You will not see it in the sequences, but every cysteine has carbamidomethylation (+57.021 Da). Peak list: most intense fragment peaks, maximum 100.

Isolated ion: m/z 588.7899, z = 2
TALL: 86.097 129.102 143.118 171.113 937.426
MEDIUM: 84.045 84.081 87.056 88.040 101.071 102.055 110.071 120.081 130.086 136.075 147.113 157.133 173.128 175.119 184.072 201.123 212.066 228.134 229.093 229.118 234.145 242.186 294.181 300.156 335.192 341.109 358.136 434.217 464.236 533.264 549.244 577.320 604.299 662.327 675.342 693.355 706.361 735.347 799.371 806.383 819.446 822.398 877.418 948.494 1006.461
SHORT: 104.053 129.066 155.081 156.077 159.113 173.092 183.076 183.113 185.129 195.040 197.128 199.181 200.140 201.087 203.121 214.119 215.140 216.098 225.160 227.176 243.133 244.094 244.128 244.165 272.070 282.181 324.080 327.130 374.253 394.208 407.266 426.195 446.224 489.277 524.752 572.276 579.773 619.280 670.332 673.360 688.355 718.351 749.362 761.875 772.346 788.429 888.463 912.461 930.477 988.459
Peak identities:
m/z 147.11: y_1
m/z 234.15: y_2
m/z 335.19: y_3
m/z 464.24: y_4
m/z 577.32: y_5
m/z 706.36: y_6
m/z 819.45: y_7
m/z 948.49: y_8
m/z 229.09: b_2
m/z 358.14: b_3
m/z 129.10: y_1-H2O
m/z 130.09: y_1-NH3
m/z 446.22: y_4-H2O
m/z 688.36: y_6-H2O
m/z 930.48: y_8-H2O
m/z 212.07: b_2-NH3
m/z 341.11: b_3-NH3
m/z 87.06: a_1
m/z 84.05: imm(E-H2O)
m/z 84.08: imm(K-NH3)
m/z 86.10: imm(L/I)
m/z 102.06: imm(E)
What it could be: {"NNELEIETSK": 0.99}
Share of listed intensity explained: 42%
Bonds covered: 8 of 9
Taxon: Giardia intestinalis
Order taken from the database: none

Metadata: Sampled organism(s): Giardia lamblia ATCC 50803. Sample conditions: material: trophozoite cells; medium: TYI-S-33; strain: WB-C6; genotype: parental, metronidazole sensitive. Cleavage enzyme: trypsin. MS instrument: Q Exactive Plus | fragmentation: HCD.